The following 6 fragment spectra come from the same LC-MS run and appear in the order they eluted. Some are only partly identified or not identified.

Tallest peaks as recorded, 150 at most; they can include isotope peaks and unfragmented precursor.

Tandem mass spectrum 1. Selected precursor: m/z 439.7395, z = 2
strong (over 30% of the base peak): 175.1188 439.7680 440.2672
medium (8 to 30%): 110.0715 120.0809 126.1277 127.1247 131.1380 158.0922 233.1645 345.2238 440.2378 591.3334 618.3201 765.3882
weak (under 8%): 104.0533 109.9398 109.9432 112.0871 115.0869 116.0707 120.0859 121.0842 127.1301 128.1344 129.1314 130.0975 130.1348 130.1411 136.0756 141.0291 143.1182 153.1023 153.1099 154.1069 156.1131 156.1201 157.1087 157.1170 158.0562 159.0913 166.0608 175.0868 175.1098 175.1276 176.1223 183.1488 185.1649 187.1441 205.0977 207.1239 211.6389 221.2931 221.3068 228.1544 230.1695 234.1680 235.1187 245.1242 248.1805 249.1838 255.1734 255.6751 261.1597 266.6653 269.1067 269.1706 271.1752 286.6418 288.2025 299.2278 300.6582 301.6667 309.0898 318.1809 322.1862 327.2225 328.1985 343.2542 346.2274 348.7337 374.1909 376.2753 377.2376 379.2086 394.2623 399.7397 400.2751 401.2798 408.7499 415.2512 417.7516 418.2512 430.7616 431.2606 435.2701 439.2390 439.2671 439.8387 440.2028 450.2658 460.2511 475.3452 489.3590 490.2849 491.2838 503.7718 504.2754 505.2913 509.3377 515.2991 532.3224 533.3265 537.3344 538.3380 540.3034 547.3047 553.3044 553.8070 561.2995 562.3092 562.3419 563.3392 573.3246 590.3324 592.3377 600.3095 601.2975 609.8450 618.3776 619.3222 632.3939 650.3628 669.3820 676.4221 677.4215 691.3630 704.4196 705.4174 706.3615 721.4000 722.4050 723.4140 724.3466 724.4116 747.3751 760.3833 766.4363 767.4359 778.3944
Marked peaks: nothing assigned
Plausible peptides: unknown

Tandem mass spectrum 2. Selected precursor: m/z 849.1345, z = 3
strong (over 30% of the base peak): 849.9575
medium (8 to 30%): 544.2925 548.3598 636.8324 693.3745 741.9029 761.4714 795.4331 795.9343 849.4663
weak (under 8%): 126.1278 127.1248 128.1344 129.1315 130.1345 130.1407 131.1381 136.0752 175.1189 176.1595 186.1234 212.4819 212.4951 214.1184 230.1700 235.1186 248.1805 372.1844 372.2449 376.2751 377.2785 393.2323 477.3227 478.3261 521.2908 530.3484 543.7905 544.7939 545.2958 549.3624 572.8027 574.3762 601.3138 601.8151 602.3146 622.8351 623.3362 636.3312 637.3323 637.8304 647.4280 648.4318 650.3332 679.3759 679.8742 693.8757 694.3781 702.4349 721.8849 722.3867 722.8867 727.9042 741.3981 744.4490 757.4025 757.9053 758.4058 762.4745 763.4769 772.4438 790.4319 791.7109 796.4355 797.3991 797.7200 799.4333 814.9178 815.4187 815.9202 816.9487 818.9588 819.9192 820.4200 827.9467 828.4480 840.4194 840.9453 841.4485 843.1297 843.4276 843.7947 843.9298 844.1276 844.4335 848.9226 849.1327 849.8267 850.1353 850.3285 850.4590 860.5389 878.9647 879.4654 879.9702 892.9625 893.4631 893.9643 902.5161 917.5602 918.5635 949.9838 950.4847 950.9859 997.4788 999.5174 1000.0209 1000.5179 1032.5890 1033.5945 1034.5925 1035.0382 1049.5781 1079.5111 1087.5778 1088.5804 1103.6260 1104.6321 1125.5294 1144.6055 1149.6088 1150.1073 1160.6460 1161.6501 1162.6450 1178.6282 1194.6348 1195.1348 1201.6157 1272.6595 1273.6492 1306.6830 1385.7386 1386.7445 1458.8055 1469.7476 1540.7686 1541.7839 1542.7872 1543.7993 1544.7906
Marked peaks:
548.3598 → y3
477.3227 → y2
849.1327 → prec(3+)
230.1700 → intact tag
130.1407 → reporter
129.1315 → reporter
376.2751 → y1
647.4280 → y4
131.1381 → reporter
126.1278 → reporter
950.4847 → b14(2+) M+1
127.1248 → reporter
130.1345 → reporter
128.1344 → reporter
949.9838 → b14(2+)
549.3624 → y3 M+1
1000.0209 → b15(2+) M+1
999.5174 → b15(2+)
393.2323 → internal RVH
950.9859 → b14(2+) M+2
478.3261 → y2 M+1
843.1297 → prec-H2O(3+)
648.4318 → y4 M+1
1000.5179 → b15(2+) M+2
377.2785 → y1 M+1
530.3484 → y3-H2O
1035.0382 → b16(2+)
Plausible peptides: {"[+229.1629]-DVERVHFC[+57.0215]LPSVETVATK[+229.1629]": 0.85}
Order not fixed by the main ion series: D1-T14

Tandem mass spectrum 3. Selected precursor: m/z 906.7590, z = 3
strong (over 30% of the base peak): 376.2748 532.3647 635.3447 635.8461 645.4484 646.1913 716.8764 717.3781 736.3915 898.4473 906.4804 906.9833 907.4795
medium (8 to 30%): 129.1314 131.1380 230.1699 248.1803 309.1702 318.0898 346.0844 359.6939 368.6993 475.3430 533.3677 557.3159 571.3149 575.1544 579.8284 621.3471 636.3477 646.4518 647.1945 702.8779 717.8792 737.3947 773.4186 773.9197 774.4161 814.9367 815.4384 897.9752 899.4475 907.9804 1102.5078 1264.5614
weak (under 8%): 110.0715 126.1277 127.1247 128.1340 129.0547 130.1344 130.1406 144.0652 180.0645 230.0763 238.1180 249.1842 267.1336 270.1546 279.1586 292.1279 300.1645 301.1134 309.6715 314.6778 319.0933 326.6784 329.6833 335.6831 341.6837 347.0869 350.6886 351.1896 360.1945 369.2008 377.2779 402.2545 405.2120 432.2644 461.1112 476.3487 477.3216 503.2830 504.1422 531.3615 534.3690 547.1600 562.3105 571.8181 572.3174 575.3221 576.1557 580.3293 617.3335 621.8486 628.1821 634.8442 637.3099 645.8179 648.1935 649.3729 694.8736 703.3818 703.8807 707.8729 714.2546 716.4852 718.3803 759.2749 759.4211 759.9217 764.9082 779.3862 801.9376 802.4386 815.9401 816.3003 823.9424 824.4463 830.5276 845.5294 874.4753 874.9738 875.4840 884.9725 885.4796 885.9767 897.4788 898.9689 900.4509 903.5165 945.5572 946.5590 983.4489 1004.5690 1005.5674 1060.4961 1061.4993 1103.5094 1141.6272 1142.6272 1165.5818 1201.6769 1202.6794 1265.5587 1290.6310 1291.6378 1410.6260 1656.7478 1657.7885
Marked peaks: nothing assigned
Plausible peptides: no confident match

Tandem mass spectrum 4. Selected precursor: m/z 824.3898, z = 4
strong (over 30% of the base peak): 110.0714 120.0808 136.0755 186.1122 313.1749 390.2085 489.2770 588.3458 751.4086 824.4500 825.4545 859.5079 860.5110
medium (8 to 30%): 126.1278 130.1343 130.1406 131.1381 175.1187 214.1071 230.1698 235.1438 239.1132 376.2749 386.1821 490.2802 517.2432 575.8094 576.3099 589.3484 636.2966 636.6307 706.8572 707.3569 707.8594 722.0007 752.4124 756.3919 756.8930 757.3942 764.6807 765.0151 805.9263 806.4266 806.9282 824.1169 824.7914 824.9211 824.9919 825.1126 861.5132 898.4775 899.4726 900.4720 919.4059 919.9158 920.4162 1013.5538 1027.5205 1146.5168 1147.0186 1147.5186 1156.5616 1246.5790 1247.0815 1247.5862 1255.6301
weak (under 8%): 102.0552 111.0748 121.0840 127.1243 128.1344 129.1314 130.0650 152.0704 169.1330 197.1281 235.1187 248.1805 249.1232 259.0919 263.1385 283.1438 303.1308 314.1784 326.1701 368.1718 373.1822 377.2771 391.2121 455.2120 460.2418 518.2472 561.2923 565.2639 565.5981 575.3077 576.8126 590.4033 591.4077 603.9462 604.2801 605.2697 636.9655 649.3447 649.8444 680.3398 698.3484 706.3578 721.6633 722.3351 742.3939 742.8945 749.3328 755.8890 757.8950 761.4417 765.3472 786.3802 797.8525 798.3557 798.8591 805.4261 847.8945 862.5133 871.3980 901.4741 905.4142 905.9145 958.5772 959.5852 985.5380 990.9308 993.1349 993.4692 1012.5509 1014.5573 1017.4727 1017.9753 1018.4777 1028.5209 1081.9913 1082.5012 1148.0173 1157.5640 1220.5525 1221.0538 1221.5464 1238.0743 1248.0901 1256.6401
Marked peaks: nothing assigned
Plausible peptides: no confident match

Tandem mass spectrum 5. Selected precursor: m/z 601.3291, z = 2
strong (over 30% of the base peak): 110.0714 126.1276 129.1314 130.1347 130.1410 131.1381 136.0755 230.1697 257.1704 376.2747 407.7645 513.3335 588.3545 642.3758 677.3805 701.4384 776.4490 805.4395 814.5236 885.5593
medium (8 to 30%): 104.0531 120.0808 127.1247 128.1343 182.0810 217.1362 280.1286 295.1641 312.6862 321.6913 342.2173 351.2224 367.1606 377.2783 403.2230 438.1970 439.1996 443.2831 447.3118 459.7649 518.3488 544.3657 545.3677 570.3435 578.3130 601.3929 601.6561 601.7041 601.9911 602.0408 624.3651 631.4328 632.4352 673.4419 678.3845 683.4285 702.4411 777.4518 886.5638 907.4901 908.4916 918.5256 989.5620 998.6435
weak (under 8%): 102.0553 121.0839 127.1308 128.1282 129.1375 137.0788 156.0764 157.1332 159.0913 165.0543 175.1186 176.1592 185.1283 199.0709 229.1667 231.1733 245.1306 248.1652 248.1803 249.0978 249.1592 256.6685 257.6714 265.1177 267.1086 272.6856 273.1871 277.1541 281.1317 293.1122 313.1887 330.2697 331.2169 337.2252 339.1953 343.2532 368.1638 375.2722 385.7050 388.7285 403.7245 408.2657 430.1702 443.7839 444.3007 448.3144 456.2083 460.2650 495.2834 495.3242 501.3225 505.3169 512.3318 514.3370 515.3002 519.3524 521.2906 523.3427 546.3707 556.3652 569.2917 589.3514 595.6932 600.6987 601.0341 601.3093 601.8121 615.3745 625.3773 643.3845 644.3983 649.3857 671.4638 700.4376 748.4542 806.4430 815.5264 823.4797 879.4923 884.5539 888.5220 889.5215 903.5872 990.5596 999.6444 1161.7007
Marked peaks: nothing assigned
Plausible peptides: no reliable match

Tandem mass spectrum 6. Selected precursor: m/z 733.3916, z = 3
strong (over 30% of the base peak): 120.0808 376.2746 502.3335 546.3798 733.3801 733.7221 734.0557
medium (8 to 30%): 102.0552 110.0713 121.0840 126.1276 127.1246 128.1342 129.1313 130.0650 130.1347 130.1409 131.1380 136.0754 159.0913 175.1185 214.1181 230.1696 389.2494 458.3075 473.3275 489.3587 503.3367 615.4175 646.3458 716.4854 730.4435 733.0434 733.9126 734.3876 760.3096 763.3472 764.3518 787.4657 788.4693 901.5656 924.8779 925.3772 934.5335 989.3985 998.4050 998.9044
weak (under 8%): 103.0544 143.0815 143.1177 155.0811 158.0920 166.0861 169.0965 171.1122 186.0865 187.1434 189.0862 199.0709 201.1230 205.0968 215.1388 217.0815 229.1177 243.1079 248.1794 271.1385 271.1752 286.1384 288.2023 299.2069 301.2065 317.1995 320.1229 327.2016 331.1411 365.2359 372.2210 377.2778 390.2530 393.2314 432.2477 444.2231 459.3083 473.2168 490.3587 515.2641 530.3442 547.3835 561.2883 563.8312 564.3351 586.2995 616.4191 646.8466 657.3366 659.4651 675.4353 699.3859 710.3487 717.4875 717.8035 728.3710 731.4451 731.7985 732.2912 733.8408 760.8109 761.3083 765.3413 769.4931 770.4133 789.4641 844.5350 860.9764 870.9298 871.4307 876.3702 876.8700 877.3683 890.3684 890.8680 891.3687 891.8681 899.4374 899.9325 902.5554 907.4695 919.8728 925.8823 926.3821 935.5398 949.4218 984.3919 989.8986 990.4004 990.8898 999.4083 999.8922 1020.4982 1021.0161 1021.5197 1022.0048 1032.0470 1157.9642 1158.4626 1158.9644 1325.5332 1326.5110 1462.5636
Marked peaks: nothing assigned
Plausible peptides: no peptide assigned
Some peaks fit a peptide that may have been co-isolated: [+229.1629]-AMESDWTC[+57.0215]DHGPYSEFGDLLTLR, charge 4, m/z 733.09; its peaks: y1 175.1185, y2 288.2023, y3 389.2494, b2 432.2477, y4 502.3335, b3 561.2883, y5 615.4175, y6 730.4435, b5 763.3472, y7 787.4657, y8 934.5335, b9 1325.5332

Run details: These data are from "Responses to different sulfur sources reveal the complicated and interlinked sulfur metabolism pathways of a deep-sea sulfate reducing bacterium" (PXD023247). Biological source: Oceanidesulfovibrio marinus. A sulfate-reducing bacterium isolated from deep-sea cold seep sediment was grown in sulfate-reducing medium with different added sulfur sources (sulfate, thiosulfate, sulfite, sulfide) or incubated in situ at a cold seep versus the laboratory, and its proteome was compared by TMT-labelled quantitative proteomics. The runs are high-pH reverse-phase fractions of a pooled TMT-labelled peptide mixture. The sample: run type: fraction series; strain: CS1; material: cells. Enzymatic digestion was performed using trypsin. Setup: Q Exactive Plus, HCD.